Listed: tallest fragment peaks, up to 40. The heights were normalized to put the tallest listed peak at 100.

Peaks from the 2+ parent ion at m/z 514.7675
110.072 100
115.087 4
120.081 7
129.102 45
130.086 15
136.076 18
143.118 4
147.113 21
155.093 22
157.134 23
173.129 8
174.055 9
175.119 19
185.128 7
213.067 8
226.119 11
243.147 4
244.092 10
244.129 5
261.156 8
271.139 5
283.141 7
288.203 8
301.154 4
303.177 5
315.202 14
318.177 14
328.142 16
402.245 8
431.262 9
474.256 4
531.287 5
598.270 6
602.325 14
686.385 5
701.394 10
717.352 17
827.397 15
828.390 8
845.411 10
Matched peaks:
147.11  y1
261.16  y2
318.18  y3
431.26  y4
701.39  y8
328.14  b2
598.27  b6
129.10  y1-H2O
130.09  y1-NH3
243.15  y2-H2O
244.13  y2-NH3
301.15  y3-NH3
271.14  int GGGV
110.07  H immonium
Sequence: HW[Trp->Kynurenin]GGGVLGNK [90%]
Modifications: oxidation to kynurenine on W2
Molecular formula: C45H69N15O13
Calculated monoisotopic mass: 1027.5199 Da
Mass error: +0.5 ppm
Explained intensity: 49%
Order not fixed by the main ion series: H1-W2, G3-V6

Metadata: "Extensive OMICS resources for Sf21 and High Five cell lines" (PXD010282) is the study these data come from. The study covers Spodoptera frugiperda and Trichoplusia ni. Sample details: strain: Sf21; material: cells; extract: tryptic peptides, high pH reversed-phase prefractionated; method: MaxQuant Andromeda peak list, HCD FTMS. Protein digestion was performed with trypsin. Peaks come from MaxQuant's processed lists, in which most multiply charged fragments are given as 1+.